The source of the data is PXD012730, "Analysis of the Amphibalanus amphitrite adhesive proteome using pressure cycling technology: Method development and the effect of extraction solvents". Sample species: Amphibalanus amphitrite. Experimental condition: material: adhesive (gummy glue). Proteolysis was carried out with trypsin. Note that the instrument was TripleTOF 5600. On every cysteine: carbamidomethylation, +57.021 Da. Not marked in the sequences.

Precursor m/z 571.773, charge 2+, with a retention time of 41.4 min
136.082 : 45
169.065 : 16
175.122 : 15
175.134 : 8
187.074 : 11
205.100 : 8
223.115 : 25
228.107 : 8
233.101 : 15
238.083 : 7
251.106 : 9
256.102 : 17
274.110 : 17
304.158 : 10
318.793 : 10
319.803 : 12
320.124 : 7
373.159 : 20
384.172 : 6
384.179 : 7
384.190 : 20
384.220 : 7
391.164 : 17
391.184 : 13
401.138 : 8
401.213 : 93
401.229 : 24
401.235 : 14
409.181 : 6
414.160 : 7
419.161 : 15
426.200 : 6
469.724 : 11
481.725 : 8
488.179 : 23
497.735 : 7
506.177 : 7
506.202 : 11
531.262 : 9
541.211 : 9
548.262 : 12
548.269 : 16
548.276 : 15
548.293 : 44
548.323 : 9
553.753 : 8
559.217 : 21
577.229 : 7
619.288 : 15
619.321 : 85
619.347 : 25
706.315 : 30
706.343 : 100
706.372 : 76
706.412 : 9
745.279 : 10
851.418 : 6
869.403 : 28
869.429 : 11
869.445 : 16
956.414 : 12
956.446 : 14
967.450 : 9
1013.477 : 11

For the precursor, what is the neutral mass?
With 1.00728 as the proton mass, (m/z − 1.00728) × 2 = 1141.531 Da.

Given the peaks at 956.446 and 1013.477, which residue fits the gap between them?
The two peaks differ by 57.031; this matches glycine (G), residue mass 57.021.

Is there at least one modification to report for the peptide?
No modifications to list.

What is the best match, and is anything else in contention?
EGSYSAFPER, 99%

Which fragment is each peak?
169.065 [b_2-H2O]; 175.122 [y_1]; 187.074 [b_2]; 251.106 [int(SY)]; 256.102 [b_3-H2O]; 274.110 [b_3]; 304.158 [y_2]; 384.190 [y_3-NH3]; 401.213 [y_3]; 419.161 [b_4-H2O]; 426.200 [y_7-H2O 2+]; 469.724 [y_8-H2O 2+]; 506.177 [b_5-H2O]; 531.262 [y_4-NH3]; 548.276 [y_4]; 577.229 [b_6-H2O]; 619.321 [y_5]; 706.343 [y_6]; 851.418 [y_7-H2O]; 869.403 [y_7]; 956.446 [y_8]; 1013.477 [y_9]